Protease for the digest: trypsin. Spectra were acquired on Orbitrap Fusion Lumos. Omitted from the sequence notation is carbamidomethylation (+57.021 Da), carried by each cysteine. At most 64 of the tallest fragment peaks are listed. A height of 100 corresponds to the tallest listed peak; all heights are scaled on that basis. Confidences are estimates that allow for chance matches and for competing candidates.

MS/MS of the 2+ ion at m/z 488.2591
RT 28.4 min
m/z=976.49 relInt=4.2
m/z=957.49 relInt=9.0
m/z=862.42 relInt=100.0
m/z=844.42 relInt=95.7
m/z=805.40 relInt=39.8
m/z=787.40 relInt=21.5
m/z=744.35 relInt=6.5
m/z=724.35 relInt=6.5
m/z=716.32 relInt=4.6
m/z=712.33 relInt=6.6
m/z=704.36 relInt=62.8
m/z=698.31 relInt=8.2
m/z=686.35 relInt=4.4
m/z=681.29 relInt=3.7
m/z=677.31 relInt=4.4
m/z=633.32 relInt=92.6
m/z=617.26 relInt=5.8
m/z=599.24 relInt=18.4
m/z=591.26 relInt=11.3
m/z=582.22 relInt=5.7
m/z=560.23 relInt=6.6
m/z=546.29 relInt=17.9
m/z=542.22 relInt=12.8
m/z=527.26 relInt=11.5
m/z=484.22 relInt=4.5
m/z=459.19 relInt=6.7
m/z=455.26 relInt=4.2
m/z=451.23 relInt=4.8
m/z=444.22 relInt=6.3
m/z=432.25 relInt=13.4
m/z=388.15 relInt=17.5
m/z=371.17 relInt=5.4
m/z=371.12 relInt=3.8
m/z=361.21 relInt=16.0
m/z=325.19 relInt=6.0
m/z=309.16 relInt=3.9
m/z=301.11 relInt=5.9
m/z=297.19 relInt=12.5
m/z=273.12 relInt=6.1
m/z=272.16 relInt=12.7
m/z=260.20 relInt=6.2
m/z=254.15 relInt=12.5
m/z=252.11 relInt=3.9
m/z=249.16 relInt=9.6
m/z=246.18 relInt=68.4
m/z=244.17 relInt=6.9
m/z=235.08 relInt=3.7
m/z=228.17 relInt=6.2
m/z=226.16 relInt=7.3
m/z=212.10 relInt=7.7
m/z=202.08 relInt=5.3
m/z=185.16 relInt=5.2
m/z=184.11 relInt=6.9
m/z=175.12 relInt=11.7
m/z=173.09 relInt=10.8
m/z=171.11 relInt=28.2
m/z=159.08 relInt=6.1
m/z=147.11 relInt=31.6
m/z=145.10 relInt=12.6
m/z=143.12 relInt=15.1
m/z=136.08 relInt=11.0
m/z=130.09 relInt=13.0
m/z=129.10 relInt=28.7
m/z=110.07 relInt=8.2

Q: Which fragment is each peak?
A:
147.11: y1
246.18: y2
361.21: y3
432.25: y4
546.29: y5
633.32: y6
704.36: y7
805.40: y8
862.42: y9
171.11: b2
272.16: b3
129.10: y1-H2O
130.09: y1-NH3
228.17: y2-H2O
686.35: y7-H2O
787.40: y8-H2O
844.42: y9-H2O
254.15: b3-H2O
325.19: b4-H2O
712.33: b8-H2O
143.12: a2
244.17: a3
145.10: int. TA-CO
159.08: int. GT
173.09: int. TA
202.08: int. SN
273.12: int. ASN
301.11: int. NAD
388.15: int. SNAD

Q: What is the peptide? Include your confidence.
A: LGTASNADVK
Confidence: near certain, 99%